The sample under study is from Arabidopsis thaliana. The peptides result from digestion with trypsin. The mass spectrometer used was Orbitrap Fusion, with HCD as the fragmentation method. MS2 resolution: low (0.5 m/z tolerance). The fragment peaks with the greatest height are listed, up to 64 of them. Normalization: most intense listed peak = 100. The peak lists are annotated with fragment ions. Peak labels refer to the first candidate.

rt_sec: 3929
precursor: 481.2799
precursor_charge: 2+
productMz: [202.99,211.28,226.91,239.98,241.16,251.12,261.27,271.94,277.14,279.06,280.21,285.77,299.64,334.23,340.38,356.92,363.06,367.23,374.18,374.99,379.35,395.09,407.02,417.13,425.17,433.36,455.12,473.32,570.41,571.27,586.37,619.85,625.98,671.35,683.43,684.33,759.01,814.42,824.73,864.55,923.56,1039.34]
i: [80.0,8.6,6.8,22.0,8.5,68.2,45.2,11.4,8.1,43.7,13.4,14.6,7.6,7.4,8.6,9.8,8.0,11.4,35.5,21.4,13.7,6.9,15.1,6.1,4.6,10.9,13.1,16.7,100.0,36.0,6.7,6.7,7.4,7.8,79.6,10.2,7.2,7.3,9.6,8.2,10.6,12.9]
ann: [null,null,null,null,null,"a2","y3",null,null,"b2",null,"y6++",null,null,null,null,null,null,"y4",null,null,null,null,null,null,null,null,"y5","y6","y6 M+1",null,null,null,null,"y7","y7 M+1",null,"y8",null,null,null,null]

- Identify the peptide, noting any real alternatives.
  FMIPVIGGK
How sure: very high

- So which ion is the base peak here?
  m/z 570.41, ion y6, the last 6 residues (PVIGGK), charge 1+.

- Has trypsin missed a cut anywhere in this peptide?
  Zero.

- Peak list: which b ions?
  b2.

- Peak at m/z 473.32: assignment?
  The signal at m/z 473.32 is annotated y5: the last 5 residues (VIGGK), charge 1+.